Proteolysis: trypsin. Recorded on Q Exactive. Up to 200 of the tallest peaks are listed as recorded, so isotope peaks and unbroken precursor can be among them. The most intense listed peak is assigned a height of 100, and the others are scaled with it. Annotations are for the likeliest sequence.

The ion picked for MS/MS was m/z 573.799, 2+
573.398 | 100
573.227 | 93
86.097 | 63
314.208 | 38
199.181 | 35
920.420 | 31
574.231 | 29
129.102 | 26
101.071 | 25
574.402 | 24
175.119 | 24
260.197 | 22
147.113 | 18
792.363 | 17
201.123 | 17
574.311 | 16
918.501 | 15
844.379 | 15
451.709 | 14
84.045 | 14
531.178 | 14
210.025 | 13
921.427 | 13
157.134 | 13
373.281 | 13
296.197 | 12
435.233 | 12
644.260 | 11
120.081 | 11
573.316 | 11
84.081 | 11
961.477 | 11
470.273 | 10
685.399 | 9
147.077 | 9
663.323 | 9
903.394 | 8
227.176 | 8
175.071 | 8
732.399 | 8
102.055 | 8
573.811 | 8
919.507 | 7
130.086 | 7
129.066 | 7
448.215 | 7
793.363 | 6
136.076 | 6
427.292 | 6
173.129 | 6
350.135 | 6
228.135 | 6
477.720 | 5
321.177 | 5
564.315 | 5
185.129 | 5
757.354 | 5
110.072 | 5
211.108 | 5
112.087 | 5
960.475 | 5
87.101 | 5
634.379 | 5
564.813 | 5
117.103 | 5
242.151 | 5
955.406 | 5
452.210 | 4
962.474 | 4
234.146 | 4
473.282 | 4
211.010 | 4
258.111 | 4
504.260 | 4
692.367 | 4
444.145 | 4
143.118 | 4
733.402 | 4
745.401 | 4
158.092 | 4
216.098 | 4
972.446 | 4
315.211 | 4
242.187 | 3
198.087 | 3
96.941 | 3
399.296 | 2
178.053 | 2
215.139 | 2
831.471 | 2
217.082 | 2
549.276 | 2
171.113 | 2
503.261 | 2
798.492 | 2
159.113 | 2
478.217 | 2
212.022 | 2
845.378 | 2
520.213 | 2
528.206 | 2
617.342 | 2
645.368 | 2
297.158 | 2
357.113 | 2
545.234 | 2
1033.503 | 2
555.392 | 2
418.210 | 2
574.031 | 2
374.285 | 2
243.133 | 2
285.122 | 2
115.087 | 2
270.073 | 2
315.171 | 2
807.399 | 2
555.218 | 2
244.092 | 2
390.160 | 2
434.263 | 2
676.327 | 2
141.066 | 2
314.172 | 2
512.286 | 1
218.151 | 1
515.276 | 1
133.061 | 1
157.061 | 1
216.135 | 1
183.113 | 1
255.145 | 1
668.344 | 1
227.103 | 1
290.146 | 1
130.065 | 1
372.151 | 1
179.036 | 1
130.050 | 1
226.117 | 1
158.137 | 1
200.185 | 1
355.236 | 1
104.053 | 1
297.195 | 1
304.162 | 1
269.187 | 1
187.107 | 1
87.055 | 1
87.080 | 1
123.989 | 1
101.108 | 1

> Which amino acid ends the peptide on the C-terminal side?
Arginine, symbol R.

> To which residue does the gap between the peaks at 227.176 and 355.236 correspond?
The match is glutamine (Q): gap 128.060, residue mass 128.059.

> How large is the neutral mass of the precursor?
The calculation (m/z − 1.00728) × 2 returns 1145.583 Da.

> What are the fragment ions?
84.045 [immonium E-H2O], 86.097 [immonium L/I], 87.055 [immonium N], 87.101 [immonium L/I iso1], 101.071 [immonium Q], 102.055 [immonium E], 112.087 [immonium R-NH3], 136.076 [immonium Y], 158.092 [y1-NH3], 175.119 [y1], 199.181 [a2], 200.185 [a2 iso1], 227.176 [b2], 355.236 [b3], 372.151 [int QEN], 418.210 [y3-NH3], 435.233 [y3], 451.709 [y7-H2O 2+], 452.210 [y7-H2O 2+ iso1], 549.276 [y4], 663.323 [y5], 792.363 [y6], 793.363 [y6 iso1], 903.394 [y7-NH3], 920.420 [y7], 921.427 [y7 iso1], 1033.503 [y8]

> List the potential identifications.
LIQENNPYR
Confidence: 0.99
Alternatives: none close

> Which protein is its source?
Karst, isoform E (kst, A8JNJ6), residues 3318 to 3326.

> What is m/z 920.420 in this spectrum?
It is y7 at m/z 920.420: the last 7 residues (QENNPYR), charge 1+.

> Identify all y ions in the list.
y1, y3, y4, y5, y6, y7 and y8.